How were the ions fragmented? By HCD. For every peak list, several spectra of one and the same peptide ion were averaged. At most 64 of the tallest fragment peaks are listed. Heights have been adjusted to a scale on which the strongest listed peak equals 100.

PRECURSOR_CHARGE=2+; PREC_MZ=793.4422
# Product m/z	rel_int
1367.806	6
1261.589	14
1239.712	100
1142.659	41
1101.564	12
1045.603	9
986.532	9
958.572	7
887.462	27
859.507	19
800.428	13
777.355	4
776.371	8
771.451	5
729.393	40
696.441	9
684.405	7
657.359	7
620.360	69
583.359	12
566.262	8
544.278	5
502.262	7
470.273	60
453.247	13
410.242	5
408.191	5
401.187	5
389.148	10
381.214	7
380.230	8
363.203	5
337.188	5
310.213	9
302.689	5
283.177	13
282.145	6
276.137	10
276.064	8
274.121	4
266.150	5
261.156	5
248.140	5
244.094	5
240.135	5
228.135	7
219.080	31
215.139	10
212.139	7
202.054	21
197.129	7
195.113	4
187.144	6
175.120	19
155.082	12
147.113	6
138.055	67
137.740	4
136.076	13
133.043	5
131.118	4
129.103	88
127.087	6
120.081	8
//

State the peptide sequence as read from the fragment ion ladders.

The precursor m/z of 793.4422 at charge 2+ translates to a neutral mass of 1584.870 Da.

Reading the y ions from the C-terminus, with water plus a proton (19.018) as the start:
y1 175.120: +156.102 = R
y? 470.273: +295.153 = unidentified residues
y? 583.359: +113.086 = L/I
y? 696.441: +113.082 = L/I
y? 859.507: +163.066 = Y
y? 958.572: +99.065 = V
y? 1045.603: +87.031 = S
y? 1142.659: +97.056 = P
y? 1239.712: +97.053 = P
y? 1367.806: +128.094 = K
From the final y ion to the whole peptide (MH+): 218.07 = a gap (could be A + M(+15.99), or M + S, in either order)

So far the sequence reads (218.07 Da)KPPSVYLL(295.153 Da)R, with masses in place of the unread parts. L = Leu or Ile.

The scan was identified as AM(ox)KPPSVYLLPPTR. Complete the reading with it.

218.07 Da is AM(ox), whose residues add up to 218.073.
295.153 Da is PPT, whose residues add up to 295.153.
Calculated mass 1584.870 Da; observed 1584.870 Da.

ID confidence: 99%
Labelled peaks: Y immonium (136.076) | b2-CH4SO (155.082) | y1 (175.120) | internal PP (195.113) | b2 (219.080) | internal M(ox)K-CO (248.140) | internal M(ox)K (276.137) | internal PPS (282.145) | b3-CH4SO (283.177) | b4-CH4SO (380.230) | internal PPSV (381.214) | internal KPPS (410.242) | y4-NH3 (453.247) | y4 (470.273) | internal PPSVY (544.278) | y5 (583.359) | y11++ (620.360) | internal PPSVYL (657.359) | y12++ (684.405) | y6 (696.441) | y7 (859.507) | y8 (958.572) | y9 (1045.603) | y10 (1142.659) | y11 (1239.712) | y12 (1367.806)